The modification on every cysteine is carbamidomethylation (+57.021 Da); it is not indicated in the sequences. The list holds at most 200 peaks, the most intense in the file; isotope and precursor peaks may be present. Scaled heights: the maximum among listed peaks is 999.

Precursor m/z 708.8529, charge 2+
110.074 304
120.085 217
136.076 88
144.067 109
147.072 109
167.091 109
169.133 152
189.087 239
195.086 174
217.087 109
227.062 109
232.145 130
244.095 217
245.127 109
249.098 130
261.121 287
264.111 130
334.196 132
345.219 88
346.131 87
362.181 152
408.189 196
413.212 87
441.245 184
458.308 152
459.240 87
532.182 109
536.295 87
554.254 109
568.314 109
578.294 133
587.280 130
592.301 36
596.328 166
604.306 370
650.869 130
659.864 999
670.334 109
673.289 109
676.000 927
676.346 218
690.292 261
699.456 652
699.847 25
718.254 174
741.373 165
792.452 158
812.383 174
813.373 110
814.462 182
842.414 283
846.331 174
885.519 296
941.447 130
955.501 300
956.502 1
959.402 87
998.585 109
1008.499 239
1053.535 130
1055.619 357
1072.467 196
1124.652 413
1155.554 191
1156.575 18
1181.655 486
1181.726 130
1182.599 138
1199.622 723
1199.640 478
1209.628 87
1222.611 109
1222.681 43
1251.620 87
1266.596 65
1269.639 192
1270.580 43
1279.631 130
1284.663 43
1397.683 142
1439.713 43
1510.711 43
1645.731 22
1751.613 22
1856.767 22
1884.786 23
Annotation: 232.145 y2; 345.219 y3; 458.308 y4; 699.456 y6; 814.462 y7; 885.519 y8; 998.585 y9; 1055.619 y10; 1222.611 y11; 1279.631 y12; 195.086 b2; 532.182 b5; 718.254 b7; 959.402 b9; 1072.467 b10; 1124.652 y11-H3PO4; 1181.655 y12-H3PO4; 264.111 b3-H3PO4; 167.091 a2; 659.864 p-H3PO4 2+; 699.847 p-H2O 2+; 110.074 imm. H
Match: HGS(ph)GLADQLLLGR [99%]
Modified residues: phosphorylation on S3
Monoisotopic mass: 1415.6922 Da
Intensity explained: 35%
Bond coverage: 10 of 12
Order taken from the database: Q8-L9, G12-R13

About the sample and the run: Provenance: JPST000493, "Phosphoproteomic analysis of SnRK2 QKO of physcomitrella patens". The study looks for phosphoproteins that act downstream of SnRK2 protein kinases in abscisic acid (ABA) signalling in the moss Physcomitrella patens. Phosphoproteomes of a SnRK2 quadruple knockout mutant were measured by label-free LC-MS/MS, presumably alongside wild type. Sample conditions: organism: Physcomitrella patens. The proteins had been digested by trypsin. For these measurements the instrument was TripleTOF 5600.